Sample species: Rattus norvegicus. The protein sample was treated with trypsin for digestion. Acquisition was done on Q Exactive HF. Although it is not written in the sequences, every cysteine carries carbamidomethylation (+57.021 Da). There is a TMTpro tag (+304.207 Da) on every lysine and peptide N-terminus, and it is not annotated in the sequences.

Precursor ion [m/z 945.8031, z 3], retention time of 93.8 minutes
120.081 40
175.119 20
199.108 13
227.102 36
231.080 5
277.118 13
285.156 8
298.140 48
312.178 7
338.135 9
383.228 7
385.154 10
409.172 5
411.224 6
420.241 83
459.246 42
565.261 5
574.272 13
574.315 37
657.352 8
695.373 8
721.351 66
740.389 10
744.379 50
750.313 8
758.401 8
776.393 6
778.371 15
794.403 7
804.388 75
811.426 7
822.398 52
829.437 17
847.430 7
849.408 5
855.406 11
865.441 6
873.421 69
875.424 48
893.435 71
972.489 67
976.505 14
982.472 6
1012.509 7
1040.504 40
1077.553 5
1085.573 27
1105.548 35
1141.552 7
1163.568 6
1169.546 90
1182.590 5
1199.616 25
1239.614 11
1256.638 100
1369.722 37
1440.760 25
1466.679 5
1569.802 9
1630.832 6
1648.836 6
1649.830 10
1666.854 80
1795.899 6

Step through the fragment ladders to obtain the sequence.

For the precursor at m/z 945.8031 in charge state 3+, the neutral mass is 2834.387 Da.

y ions read from the C-terminal end; the starting point is water plus a proton (19.018):
y1 175.119: +156.101 = R
y2 312.178: +137.059 = H
y3 459.246: +147.068 = F
y4 574.272: +115.026 = D
y6 744.379: +170.107 = tentatively A + V, or G + L/I, order unknown
y7 873.421: +129.042 = E
y8 972.489: +99.068 = V
y9 1085.573: +113.084 = L/I
y10 1199.616: +114.043 = N
y11 1256.638: +57.022 = G
y12 1369.722: +113.084 = L/I
y13 1440.760: +71.038 = A
y14 1569.802: +129.042 = E
y15 1666.854: +97.052 = P
y16 1795.899: +129.045 = E
From the final y ion to the full peptide (MH+): 1039.50 = a stretch that the mass alone does not identify

b ladder as read from the N-terminus, with a proton (1.007) as the base:
b1 420.241: +419.234 = D with the terminal +304.21
b3 574.315: +154.074 = tentatively G + P, order unknown
b4 721.351: +147.036 = M(+15.99)
b5 822.398: +101.047 = T
b6 893.435: +71.037 = A
b7 1040.504: +147.069 = F
b8 1169.546: +129.042 = E
b? 1466.679: +297.133 = a stretch that the mass alone does not identify

Combined: D[154.074 Da]M[Oxidation]TAFEPEALGNLVE[170.107 Da]DFHR. These steps give only the mass of each gap. I and L are not distinguished.

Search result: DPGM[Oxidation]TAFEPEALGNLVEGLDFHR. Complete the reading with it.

154.074: PG, 154.074 by calculation
170.107: GL, 170.106 by calculation
Its calculated mass is 2834.387 Da, and the precursor gives 2834.387.

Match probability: 0.95
Peak annotations: 1256.638 [y11]; 1169.546 [b8]; 420.241 [b1]; 1666.854 [y15]; 804.388 [b5-H2O]; 893.435 [b6]; 873.421 [y7]; 972.489 [y8]; 721.351 [b4]; 822.398 [b5]; 744.379 [y6]; 298.140 [int. PEA]; 875.424 [b6-H2O]; 459.246 [y3]; 1040.504 [b7]; 120.081 [imm. F]; 1369.722 [y12]; 574.315 [b3]; 227.102 [int. EP]; 1105.548 [b8-CH4SO]; 1085.573 [y9]; 1199.616 [y10]; 1440.760 [y13]; 175.119 [y1]; 829.437 [b6-CH4SO]; 976.505 [b7-CH4SO]; 277.118 [int. FE]; 574.272 [y4]; 199.108 [int. EP-CO]; 855.406 [y7-H2O]; 1239.614 [y11-NH3]; 1649.830 [y15-NH3]; 1569.802 [y14]; 657.352 [b4-CH4SO]; 758.401 [b5-CH4SO]; 285.156 [int. LGN]; 1141.552 [a8]; 794.403 [a5]; 312.178 [y2]; 1012.509 [a7]; 1648.836 [y15-H2O]; 1795.899 [y16]; 411.224 [int. PEAL]; 865.441 [a6]; 776.393 [y14-H2O^2]; 1466.679 [b11]; 1182.590 [y10-NH3]